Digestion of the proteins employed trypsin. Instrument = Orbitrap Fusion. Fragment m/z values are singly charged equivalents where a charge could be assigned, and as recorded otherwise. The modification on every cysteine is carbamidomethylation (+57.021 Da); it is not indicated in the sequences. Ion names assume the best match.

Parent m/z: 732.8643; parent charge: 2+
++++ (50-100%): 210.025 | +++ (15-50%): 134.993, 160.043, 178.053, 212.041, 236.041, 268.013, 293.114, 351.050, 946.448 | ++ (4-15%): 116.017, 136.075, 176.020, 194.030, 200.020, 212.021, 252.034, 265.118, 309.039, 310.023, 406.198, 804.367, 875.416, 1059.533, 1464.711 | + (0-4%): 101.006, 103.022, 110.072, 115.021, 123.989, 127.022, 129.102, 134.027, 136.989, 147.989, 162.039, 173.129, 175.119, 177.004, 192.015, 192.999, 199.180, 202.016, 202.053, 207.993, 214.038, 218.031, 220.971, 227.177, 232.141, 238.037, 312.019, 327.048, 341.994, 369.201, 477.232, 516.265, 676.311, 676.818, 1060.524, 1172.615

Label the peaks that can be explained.
175.12 = y1 +R | 232.14 = y2 +G | 369.20 = y3 +H | 516.27 = y4 +F | 804.37 = y7 +SNS | 875.42 = y8 +A | 946.45 = y9 +A | 1059.53 = y10 +I | 1172.62 = y11 +I | 293.11 = b2 +YE | 406.20 = b3 +I | 265.12 = a2 | 110.07 = immonium H | 136.08 = immonium Y

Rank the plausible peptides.
YEIIAASNSFHGR - firm

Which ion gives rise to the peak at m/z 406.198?
The m/z 406.198 peak is b3, meaning the first 3 residues (YEI), charge 1+.